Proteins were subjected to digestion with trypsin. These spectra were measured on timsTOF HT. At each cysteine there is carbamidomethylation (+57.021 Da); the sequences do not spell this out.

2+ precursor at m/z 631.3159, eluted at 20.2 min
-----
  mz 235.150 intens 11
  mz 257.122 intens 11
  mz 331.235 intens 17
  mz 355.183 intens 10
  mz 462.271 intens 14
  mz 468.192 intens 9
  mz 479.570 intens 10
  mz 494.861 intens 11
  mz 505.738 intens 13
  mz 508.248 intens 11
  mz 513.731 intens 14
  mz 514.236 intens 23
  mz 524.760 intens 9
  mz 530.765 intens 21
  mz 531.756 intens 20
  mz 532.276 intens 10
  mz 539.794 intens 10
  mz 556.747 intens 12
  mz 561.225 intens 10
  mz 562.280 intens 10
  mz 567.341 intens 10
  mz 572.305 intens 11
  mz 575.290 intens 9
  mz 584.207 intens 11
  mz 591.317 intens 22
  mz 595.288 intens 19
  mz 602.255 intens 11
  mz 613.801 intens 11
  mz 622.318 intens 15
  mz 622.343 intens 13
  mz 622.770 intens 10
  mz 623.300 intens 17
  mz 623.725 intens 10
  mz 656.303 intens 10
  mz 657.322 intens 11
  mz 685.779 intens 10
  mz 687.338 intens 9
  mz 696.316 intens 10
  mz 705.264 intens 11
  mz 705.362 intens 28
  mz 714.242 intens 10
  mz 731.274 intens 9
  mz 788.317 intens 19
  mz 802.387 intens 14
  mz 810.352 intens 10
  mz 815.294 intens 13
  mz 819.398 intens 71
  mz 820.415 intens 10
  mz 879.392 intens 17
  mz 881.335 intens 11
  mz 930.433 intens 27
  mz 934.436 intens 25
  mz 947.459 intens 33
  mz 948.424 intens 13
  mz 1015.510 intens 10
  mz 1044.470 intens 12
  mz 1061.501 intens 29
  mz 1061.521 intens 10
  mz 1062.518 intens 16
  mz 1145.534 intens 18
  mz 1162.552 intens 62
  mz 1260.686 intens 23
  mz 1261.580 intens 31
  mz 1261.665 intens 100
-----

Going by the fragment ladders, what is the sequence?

The precursor, m/z 631.3159 with charge state 2+, has neutral mass 1260.617 Da.

For the y series, read from the C-terminus and start from water plus a proton (19.018):
y? 331.235: +312.217 = maybe R + R
y? 462.271: +131.036 = M
y? 591.317: +129.046 = E
y? 705.362: +114.045 = N
y? 819.398: +114.036 = N
y? 947.459: +128.061 = Q
y? 1061.501: +114.042 = N
y? 1162.552: +101.051 = T
Gap from the last y ion to MH+: 99.07 = V

Combined: VTNQNNEM<gap 312.217>. These steps give only the mass of each gap.

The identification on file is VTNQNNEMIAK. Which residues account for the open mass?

Gap 312.217 -> IAK (312.216)
Total: 1260.613 Da calculated, 1260.617 Da from the precursor.

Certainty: 99%
Assignments: 331.235 [y3] | 462.271 [y4] | 591.317 [y5] | 622.318 [parent-H2O++] | 687.338 [y6-H2O] | 705.362 [y6] | 802.387 [y7-NH3] | 819.398 [y7] | 930.433 [y8-NH3] | 947.459 [y8] | 1044.470 [b9] | 1061.501 [y9] | 1145.534 [y10-NH3] | 1162.552 [y10]